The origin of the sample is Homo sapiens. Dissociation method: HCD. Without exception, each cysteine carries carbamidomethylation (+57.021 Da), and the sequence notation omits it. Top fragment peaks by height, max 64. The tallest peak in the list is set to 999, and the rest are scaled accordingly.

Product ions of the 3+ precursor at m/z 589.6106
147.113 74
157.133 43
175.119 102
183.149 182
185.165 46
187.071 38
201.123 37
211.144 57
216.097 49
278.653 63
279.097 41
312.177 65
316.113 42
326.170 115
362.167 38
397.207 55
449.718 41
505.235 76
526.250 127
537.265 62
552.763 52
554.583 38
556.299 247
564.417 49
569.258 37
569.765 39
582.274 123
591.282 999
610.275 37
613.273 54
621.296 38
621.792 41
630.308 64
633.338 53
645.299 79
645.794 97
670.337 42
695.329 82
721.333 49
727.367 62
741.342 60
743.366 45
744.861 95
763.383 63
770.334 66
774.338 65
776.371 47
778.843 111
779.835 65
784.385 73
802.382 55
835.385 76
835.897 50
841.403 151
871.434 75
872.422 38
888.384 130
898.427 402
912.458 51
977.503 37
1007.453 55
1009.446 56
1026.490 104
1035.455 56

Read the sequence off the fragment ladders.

The precursor sits at m/z 589.6106 with charge 3+, so the neutral mass is 1765.810 Da.

y ladder, read from the C-terminal end, beginning with water plus a proton (19.018):
y1 175.119: +156.101 = R
y2 312.177: +137.058 = H
y4 556.299: +244.122 = a gap, perhaps F + P, or L/I + M
y5 670.337: +114.038 = N
y6 727.367: +57.030 = G
y7 784.385: +57.018 = G
y8 841.403: +57.018 = G
y9 898.427: +57.024 = G
y10 1026.490: +128.063 = Q
From the last y ion to the intact peptide (MH+): 740.33 = an unread stretch

Reading from the N-terminal end, the b series starts at a proton (1.007):
b2 211.144: +210.137 = a gap, perhaps L/I + P
b3 326.170: +115.026 = D
b4 397.207: +71.037 = A
b5 526.250: +129.043 = E
b7 741.342: +215.092 = a gap, perhaps N + T, or Q + S

Partial sequence: <210.137>DAE<215.092>QGGGGN<244.122>HR.

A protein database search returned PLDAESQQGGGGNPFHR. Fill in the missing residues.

210.137: PL, 210.137 by calculation
215.092: SQ, 215.091 by calculation
244.122: PF, 244.121 by calculation
Its calculated mass is 1765.813 Da, and the precursor gives 1765.810.

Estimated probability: 99%
Fragment annotation: [(175.119, "y1"), (183.149, "a2"), (187.071, "internal DA"), (211.144, "b2"), (216.097, "internal SQ"), (278.653, "y4++"), (312.177, "y2"), (316.113, "internal DAE"), (326.170, "b3"), (397.207, "b4"), (449.718, "y9++"), (505.235, "y10-NH3++"), (526.250, "b5"), (556.299, "y4"), (569.258, "y11-NH3++"), (569.765, "y11-NH3++ 13C"), (621.296, "y12++"), (621.792, "y12++ 13C"), (670.337, "y5"), (721.333, "y14++"), (727.367, "y6"), (741.342, "b7"), (770.334, "y15-NH3++"), (778.843, "y15++"), (784.385, "y7"), (835.385, "y16++"), (841.403, "y8"), (898.427, "y9"), (1026.490, "y10")]